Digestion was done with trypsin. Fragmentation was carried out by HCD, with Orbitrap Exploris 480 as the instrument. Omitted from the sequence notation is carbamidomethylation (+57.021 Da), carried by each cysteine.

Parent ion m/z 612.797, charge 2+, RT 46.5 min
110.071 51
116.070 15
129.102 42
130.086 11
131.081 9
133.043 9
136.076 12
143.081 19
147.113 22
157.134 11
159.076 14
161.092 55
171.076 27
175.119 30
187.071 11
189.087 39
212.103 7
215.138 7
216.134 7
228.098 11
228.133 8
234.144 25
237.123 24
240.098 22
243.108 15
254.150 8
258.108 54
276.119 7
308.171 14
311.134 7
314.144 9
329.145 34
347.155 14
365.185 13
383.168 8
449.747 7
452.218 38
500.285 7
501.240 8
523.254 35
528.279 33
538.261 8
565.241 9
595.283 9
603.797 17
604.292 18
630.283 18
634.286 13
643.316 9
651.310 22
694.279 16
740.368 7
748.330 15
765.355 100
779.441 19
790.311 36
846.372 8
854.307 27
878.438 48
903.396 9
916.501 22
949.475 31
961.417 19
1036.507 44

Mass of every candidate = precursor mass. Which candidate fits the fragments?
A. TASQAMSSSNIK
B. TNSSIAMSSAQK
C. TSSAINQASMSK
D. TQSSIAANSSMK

Choice C, TSSAINQASMSK.

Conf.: high, 99%
Labelled peaks: 129.102 -> y1-H2O, 130.086 -> y1-NH3, 131.081 -> SA-CO internal, 147.113 -> y1, 159.076 -> SA internal, 161.092 -> a2, 171.076 -> b2-H2O, 189.087 -> b2, 216.134 -> y2-H2O, 228.133 -> IN internal, 234.144 -> y2, 243.108 -> NQ internal, 258.108 -> b3-H2O, 276.119 -> b3, 314.144 -> NQA internal, 329.145 -> b4-H2O, 347.155 -> b4, 365.185 -> y3, 452.218 -> y4, 523.254 -> y5, 603.797 -> precursor-H2O²⁺, 634.286 -> y6-NH3, 651.310 -> y6, 748.330 -> y7-NH3, 765.355 -> y7, 878.438 -> y8, 949.475 -> y9, 1036.507 -> y10